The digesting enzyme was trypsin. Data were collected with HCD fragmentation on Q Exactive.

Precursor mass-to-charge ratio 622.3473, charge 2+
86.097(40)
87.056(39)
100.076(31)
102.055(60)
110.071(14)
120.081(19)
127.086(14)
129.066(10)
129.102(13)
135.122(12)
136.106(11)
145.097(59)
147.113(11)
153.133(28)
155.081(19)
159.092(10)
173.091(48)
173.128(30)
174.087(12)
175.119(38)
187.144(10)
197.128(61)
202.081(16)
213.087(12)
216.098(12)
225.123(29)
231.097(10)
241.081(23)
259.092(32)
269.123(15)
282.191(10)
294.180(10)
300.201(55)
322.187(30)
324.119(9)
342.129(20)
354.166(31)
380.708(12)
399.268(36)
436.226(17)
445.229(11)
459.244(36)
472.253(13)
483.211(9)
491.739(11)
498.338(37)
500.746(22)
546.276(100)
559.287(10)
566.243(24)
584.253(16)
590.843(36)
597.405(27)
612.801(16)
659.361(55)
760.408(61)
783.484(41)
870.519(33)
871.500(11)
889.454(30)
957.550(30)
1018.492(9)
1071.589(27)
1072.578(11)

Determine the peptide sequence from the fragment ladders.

Since the precursor at m/z 622.3473 has charge 2+, its neutral mass is 1242.680 Da.

Take water plus a proton (19.018) as the start and read the y series from the C-terminus:
y1 153.133: +134.115 = K(+6.02)
y2 300.201: +147.068 = F
y3 399.268: +99.067 = V
y4 498.338: +99.070 = V
y5 597.405: +99.067 = V
y6 783.484: +186.079 = W
y7 870.519: +87.035 = S
y8 957.550: +87.031 = S
y9 1071.589: +114.039 = N
Whole peptide (MH+) minus the last y ion: 172.10 = possibly A + T

Reading, N- to C-terminus: {172.10}NSSWVVVFK[Label:13C(6)] (unresolved stretches are given as masses).

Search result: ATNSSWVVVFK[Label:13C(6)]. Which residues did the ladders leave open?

172.10 = AT (calculated 172.085)
Total: 1242.670 Da calculated, 1242.680 Da from the precursor.

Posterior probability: 99%
Peak labels:
imm N 87.056
imm F 120.081
y(1)-H2O 135.122
y(1)-NH3 136.106
a(2) 145.097
y(1) 153.133
b(2)-H2O 155.081
imm W 159.092
b(2) 173.091
b(3)-H2O 269.123
y(2)-H2O 282.191
y(2) 300.201
y(3) 399.268
SWVV internal 472.253
y(4) 498.338
y(5) 597.405
y(6) 783.484
y(7) 870.519
y(8) 957.550
y(9) 1071.589